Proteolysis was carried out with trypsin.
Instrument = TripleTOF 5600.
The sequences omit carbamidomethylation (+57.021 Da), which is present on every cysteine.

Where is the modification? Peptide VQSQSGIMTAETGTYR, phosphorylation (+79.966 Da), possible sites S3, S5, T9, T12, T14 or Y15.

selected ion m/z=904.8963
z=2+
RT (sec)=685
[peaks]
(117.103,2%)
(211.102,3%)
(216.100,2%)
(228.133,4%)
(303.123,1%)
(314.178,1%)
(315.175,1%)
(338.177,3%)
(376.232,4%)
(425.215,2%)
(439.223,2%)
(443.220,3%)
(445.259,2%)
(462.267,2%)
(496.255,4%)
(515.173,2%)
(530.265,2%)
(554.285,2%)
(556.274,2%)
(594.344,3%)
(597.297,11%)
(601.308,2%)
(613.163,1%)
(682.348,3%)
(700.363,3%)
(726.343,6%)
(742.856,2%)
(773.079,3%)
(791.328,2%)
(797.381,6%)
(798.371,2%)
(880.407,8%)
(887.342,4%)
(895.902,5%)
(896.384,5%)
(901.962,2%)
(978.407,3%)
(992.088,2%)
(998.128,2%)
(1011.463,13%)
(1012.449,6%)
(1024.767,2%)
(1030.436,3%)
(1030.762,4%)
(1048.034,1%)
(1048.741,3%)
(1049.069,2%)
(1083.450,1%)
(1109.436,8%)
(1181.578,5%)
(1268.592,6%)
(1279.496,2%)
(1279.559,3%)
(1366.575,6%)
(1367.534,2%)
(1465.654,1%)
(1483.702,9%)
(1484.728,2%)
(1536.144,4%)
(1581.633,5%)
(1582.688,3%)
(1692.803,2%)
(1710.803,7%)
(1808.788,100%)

Looking at y5 at 597.297, y6 at 726.343 and y7 at 797.381, the match is with T9, not with T12. ion(s): b7 at 700.363, y8 at 978.407 and y9 at 1109.436 | fits: T9 | does not fit: S5. The fragment evidence, y5 at 597.297, y6 at 726.343 and y7 at 797.381, agrees with T9 but not with T14. The modification is on T9: VQSQSGIMT(ph)AETGTYR.

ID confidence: near certain, 99%
Ion assignments: int QS 216.100; b2 228.133; y2 338.177; b4-18 425.215; y3 439.223; b4 443.220; y4 496.255; b5 530.265; y5 597.297; b7-18 682.348; b7 700.363; y6 726.343; y14^2 791.328; y7 797.381; y8-98 880.407; precursor-18^2 895.902; precursor-17^2 896.384; y8 978.407; y9-98 1011.463; b10 1083.450; y9 1109.436; y11-98 1181.578; y12-98 1268.592; y11 1279.559; y12 1366.575; y14-98 1483.702; y14 1581.633; precursor 1808.788